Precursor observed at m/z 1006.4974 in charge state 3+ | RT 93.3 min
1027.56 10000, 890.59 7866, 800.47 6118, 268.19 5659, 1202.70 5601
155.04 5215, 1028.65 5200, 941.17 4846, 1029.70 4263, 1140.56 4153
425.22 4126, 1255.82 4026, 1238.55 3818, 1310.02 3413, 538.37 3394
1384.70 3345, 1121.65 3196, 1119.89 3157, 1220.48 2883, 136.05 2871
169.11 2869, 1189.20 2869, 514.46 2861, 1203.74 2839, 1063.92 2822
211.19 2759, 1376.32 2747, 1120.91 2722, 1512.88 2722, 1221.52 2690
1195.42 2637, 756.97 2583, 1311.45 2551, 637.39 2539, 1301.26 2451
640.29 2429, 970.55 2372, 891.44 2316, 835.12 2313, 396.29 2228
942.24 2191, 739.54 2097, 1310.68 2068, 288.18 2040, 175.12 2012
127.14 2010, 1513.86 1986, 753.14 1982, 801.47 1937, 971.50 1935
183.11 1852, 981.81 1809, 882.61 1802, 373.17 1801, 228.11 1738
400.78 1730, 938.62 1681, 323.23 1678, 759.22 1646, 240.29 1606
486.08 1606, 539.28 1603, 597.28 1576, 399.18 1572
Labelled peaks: 175.12: y1, 288.18: y2, 425.22: y3, 538.37: y4, 637.39: y5, 800.47: y6, 400.78: y6^2, 970.55: y8, 1027.56: y9, 514.46: y9^2, 1140.56: y10, 1255.82: y11, 1384.70: y12, 1512.88: y13, 756.97: y13^2, 890.59: y16^2, 941.17: y17^2, 1063.92: y19^2, 1202.70: y21^2, 1310.02: y23^2, 155.04: b2, 268.19: b3, 399.18: b4, 1238.55: b11, 1301.26: y23-H2O^2, 597.28: b6-NH3, 1220.48: b11-H2O, 127.14: a2, 486.08: b5 or y8^2, 136.05: imm Y, 539.28: y4+i, 801.47: y6+i, 1028.65: y9+i, 1513.86: y13+i
Peptide matches:
  GPIMSQYDNMTPAVQEDLGGIYVIHLR (secure, 99%)
PTMs: none | Precursor error: -2.7 ppm | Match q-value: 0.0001 | Organism: Mus musculus | Neutral mass: 3016.470 Da | Residues the ladder does not order: G1-P2, S5-Q6, Y7-D8, N9-M10, P12-V14, G20-I21

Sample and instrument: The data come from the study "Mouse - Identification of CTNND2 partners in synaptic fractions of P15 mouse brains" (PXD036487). The sample originates from Mus musculus. Brain subcellular fractionation gave CHAPS-solubilised synaptic membranes; co-IP used anti-CTNND2 or IgG cross-linked to protein G magnetic beads; on-bead trypsin/LysC digestion; C18 StageTip desalting; LC-MS/MS on an Orbitrap Fusion. For digestion, trypsin was used. Run on Orbitrap Fusion, fragmented with HCD. MS2 resolution: low (0.5 m/z tolerance).